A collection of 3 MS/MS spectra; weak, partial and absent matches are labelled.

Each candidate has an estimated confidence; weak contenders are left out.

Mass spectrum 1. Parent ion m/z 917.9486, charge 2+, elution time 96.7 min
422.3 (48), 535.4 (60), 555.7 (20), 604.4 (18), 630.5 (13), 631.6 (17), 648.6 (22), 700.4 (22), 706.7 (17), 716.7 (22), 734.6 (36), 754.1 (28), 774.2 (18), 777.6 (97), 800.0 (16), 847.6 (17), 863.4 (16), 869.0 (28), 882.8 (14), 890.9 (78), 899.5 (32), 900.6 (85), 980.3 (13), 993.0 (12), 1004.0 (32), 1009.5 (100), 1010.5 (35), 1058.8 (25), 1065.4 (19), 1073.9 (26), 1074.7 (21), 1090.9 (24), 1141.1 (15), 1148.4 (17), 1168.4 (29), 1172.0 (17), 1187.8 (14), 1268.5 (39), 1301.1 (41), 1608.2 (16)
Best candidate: [Carbamidomethyl]-GLGTDEDSLIEIIC[Carbamidomethyl]SR
ID confidence: moderate
Annotation:
777.6	y6
890.9	y7
535.4	y4
422.3	y3
1301.1	b12
1004.0	y8
1073.9	y9-NH3
1058.8	b10
1090.9	y9
716.7	y12-H2O++
648.6	y5
631.6	y5-NH3
1608.2	y14
1187.8	b11
630.5	b6

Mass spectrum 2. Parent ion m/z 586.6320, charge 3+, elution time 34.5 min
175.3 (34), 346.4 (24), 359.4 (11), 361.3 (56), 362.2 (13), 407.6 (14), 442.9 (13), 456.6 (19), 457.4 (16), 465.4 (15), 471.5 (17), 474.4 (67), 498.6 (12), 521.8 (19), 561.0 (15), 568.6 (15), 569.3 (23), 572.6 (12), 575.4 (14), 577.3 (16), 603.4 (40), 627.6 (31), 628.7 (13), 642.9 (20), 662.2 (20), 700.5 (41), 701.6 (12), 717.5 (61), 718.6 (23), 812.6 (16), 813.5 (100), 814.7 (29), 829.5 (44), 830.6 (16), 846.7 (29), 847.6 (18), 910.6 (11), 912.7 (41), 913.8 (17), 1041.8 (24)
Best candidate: VRELEGEVENEQK[Carbamyl]R
ID confidence: high
Elemental formula: C71H120N24O28
Matched intensity: 63%
Bonds covered: 9 of 13
Order not shown by the fragments: V1-L4, G6-E7
Annotation:
813.5	b7
474.4	y3
717.5	y5
912.7	b8
700.5	y5-NH3
603.4	y4
175.3	y1
627.6	b5
814.7	b7 13C
846.7	y6
346.4	y2
1041.8	b9
718.6	y5 13C
642.9	b11++
847.6	y6 13C
913.8	b8 13C
407.6	b7++
628.7	b5 13C
498.6	b4
701.6	y5-NH3 13C

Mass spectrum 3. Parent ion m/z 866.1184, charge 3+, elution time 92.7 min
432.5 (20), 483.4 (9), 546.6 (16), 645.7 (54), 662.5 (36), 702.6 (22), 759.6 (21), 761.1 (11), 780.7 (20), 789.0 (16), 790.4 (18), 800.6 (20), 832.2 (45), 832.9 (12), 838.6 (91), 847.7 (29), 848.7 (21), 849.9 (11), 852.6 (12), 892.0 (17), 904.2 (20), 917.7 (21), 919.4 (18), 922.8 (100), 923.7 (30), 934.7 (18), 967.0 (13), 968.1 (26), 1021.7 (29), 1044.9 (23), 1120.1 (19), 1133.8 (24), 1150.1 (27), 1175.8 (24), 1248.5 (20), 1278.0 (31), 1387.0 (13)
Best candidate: VGNEYVTK[Carbamyl]GQTVQQVYNSVGALAK
ID confidence: low
Annotation:
922.8	y9
645.7	y7
832.2	y16++
662.5	b6
1278.0	y12
923.7	y9 13C
1021.7	y10
1133.8	b21++
759.6	y8
917.7	y17++ or b8-NH3
934.7	b8
546.6	b5-NH3

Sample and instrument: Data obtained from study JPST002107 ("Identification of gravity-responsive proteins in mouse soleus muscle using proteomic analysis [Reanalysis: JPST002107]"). The sample material stems from Mus musculus. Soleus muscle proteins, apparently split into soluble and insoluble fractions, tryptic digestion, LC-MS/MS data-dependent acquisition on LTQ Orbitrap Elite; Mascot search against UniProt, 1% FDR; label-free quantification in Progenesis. Cleaved with trypsin. Instrument = LTQ Orbitrap Elite; fragmentation = CID. The fragment scans are low resolution (about ±0.5 m/z).